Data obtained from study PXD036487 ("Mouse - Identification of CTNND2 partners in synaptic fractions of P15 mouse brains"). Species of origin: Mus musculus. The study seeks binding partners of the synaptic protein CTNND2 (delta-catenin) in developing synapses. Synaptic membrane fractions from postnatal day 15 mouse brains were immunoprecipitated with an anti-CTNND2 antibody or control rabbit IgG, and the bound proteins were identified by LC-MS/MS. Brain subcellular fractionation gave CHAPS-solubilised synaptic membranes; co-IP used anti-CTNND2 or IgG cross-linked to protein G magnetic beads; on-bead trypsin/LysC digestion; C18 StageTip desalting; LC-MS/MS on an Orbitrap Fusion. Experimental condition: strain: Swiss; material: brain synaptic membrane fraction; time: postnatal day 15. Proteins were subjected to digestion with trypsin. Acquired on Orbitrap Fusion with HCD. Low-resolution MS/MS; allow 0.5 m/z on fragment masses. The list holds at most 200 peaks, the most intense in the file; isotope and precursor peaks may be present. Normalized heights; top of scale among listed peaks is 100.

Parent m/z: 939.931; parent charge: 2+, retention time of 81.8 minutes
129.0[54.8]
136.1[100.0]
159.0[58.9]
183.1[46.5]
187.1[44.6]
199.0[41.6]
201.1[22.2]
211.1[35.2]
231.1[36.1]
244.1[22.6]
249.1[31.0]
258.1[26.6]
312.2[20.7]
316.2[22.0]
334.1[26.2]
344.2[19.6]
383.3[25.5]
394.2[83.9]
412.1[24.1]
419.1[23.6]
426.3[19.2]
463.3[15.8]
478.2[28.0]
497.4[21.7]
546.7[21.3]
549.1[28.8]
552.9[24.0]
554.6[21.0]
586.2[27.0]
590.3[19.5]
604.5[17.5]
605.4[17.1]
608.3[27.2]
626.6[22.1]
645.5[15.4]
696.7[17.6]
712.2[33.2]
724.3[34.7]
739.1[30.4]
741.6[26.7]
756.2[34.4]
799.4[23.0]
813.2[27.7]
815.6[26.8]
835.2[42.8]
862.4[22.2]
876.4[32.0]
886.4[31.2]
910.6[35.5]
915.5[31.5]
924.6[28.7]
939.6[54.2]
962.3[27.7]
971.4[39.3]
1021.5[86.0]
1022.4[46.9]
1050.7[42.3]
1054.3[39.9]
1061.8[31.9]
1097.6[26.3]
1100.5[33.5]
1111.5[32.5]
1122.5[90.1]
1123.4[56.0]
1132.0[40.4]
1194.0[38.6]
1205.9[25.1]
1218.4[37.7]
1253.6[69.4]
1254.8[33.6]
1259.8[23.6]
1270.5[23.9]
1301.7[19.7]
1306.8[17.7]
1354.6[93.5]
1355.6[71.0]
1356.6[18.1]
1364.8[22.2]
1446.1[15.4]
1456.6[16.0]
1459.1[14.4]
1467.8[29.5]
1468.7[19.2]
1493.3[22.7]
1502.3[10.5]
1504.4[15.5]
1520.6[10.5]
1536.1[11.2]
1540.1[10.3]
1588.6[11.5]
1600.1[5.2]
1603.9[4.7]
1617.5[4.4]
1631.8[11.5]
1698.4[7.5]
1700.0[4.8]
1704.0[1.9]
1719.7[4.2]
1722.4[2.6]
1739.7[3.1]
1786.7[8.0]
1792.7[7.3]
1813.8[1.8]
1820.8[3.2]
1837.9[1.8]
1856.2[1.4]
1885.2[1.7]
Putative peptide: FTYLTMTGEEVELCSR
Estimated confidence: very high
Molecular formula: C81H127N19O28S2 | Share of listed intensity explained: 34% | Backbone bonds with an ion: 8 of 15 | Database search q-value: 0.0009 | Protein: HECT domain E3 ubiquitin protein ligase 4 (Hectd4, E9Q2E4) | Residues: 4212-4227 | Protein's organism: Mus musculus
Labelled peaks: 478.2 is y4; 1021.5 is y9; 1122.5 is y10; 1253.6 is y11; 1354.6 is y12; 1467.8 is y13; 249.1 is b2; 412.1 is b3; 915.5 is b8; 244.1 is y2-H2O; 590.3 is y5-NH3; 552.9 is y10-H2O++; 231.1 is b2-H2O; 394.2 is b3-H2O; 608.3 is b5-H2O; 497.4 is a4; 136.1 is Imm-Y; 1022.4 is y9 iso1; 1123.4 is y10 iso1; 1355.6 is y12 iso1; 1468.7 is y13 iso1